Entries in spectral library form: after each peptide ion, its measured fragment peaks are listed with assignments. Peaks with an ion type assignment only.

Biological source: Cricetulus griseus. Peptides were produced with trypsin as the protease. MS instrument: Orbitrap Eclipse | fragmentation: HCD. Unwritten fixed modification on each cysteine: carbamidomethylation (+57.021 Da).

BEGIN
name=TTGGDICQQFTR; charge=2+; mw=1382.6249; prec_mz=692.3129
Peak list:
175.105[33%] a2;
175.119[41%] y1;
185.091[12%] b2-H2O;
203.102[34%] b2;
216.098[11%] int. TGG;
242.111[10%] b3-H2O;
276.165[23%] y2;
331.123[16%] int. TGGD;
423.231[20%] y3;
446.169[68%] int. GDIC;
527.239[10%] b6-H2O;
551.291[23%] y4;
662.317[13%] y5-NH3;
679.343[34%] y5;
839.380[79%] y6;
952.473[33%] y7;
1067.494[18%] y8;
1124.510[22%] y9;
1181.531[100%] y10
END
Confidence in the match: probable, 90%

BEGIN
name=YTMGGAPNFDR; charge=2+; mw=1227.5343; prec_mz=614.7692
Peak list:
136.075[66%] immonium Y;
175.119[18%] y1;
189.069[4%] int. MG;
205.100[9%] int. TM-CO;
233.095[5%] int. TM;
237.123[49%] a2;
246.091[7%] int. MGG;
247.107[20%] b2-H2O;
265.118[27%] b2;
317.127[5%] int. MGGA;
324.659[4%] y5++;
378.150[5%] b3-H2O;
482.718[4%] y9++;
631.282[5%] y5-NH3;
648.307[71%] y5;
719.348[10%] y6;
776.367[27%] y7;
833.387[100%] y8;
964.427[83%] y9;
1065.475[15%] y10
END
Confidence in the match: secure, 99%